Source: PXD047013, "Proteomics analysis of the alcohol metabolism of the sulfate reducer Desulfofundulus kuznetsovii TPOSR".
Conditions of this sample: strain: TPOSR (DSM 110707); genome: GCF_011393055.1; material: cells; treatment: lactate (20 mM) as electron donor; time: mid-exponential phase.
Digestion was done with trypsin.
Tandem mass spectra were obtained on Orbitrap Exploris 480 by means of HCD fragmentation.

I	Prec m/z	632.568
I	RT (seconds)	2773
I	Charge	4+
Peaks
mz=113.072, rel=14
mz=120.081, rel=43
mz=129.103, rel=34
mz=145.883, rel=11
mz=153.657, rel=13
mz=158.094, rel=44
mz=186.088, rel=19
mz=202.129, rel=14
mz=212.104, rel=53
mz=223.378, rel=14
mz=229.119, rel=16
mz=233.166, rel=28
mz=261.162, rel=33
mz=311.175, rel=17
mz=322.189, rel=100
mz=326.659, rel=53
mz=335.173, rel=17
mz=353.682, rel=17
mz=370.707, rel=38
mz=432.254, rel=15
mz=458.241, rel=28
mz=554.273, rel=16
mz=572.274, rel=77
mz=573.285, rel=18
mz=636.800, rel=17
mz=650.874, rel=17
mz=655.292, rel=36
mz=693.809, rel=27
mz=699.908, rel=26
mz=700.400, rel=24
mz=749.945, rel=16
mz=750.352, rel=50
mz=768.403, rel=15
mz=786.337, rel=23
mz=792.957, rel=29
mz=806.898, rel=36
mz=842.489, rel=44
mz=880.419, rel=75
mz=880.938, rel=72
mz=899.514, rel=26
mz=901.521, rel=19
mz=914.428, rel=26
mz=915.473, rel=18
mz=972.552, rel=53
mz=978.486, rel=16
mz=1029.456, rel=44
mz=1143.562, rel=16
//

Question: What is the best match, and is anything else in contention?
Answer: NAGSKNPVFLLDEIDKMSMDFR
Estimated probability: 0.99

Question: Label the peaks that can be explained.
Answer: 322.19 y2 | 655.29 y5 | 786.34 y6 | 914.43 y7 | 1029.46 y8 | 693.81 y11^2 | 750.35 y12^2 | 806.90 y13^2 | 880.42 y14^2 | 978.49 y16^2 | 186.09 b2 | 458.24 b5 | 572.27 b6 | 335.17 b7^2 | 768.40 b8 | 915.47 b9 | 554.27 b6-H2O | 326.66 b7-NH3^2 | 158.09 a2 | 212.10 NP internal | 229.12 LD internal | 233.17 FL-CO internal | 261.16 FL internal | 311.18 NPV internal | 120.08 imm(F)

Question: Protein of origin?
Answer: Lon protease (lon, A0A6N7IU47, Desulfofundulus thermobenzoicus), residues 409 to 430 (not unique: other genes encoding it, 1).